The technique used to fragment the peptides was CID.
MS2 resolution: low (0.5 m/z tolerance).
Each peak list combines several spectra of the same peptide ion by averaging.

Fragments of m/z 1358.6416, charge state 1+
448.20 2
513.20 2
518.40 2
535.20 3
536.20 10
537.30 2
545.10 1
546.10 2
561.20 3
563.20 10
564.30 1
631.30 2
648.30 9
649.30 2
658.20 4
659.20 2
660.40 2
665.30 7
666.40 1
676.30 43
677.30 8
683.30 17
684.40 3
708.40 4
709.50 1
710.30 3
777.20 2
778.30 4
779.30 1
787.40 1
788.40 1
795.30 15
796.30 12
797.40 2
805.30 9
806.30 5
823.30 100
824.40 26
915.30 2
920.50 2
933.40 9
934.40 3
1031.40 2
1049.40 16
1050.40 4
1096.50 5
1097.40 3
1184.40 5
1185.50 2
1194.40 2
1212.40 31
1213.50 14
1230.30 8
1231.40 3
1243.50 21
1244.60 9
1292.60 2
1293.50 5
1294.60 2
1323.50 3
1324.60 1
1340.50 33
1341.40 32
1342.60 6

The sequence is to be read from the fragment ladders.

The precursor is at m/z 1358.6416, its charge is 1+, and its neutral mass is 1357.634 Da.

Stepping through the y ions from the C-terminus, beginning from water plus a proton (19.018):
y? 536.20: +517.18 = a stretch that the mass alone does not identify
y? 683.30: +147.10 = F
y? 933.40: +250.10 = a gap (could be C + F, or C + M(+15.99), or H + L/I, or S + Y, in either order)
y? 1096.50: +163.10 = Y
y? 1243.50: +147.00 = F
Final y -> MH+: 115.14 = D

b ladder, read from the N-terminal end, beginning with a proton (1.007):
b? 563.20: +562.19 = a stretch that the mass alone does not identify
b? 676.30: +113.10 = L/I
b? 823.30: +147.00 = F
b? 1049.40: +226.10 = a gap (could be E + P, or L/I + L/I, in either order)
b? 1212.40: +163.00 = Y
The gap from the last b ion to the whole peptide (MH+, less water) is 128.23, which corresponds to K/Q

The complement of y 933.40 lies 136.95 from b 563.20: H

From these steps alone: DFYHLF[226.10]Y(K/Q). L is written for L/I.

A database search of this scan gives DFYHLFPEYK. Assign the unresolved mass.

226.10: PE, 226.095 by calculation
The peptide's calculated mass is 1357.634 Da.

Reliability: 0.99
Peak assignments:
  536.20 y4
  537.30 y4 isotope
  563.20 b4
  564.30 b4 isotope
  648.30 a5
  658.20 b5-H2O
  676.30 b5
  677.30 b5 isotope
  683.30 y5
  684.40 y5 isotope
  795.30 a6
  805.30 b6-H2O
  806.30 b6-H2O isotope
  823.30 b6
  824.40 b6 isotope
  933.40 y7
  934.40 y7 isotope
  1049.40 b8
  1050.40 b8 isotope
  1096.50 y8
  1097.40 y8 isotope
  1212.40 b9
  1213.50 b9 isotope
  1243.50 y9
  1244.60 y9 isotope
  1340.50 precursor-H2O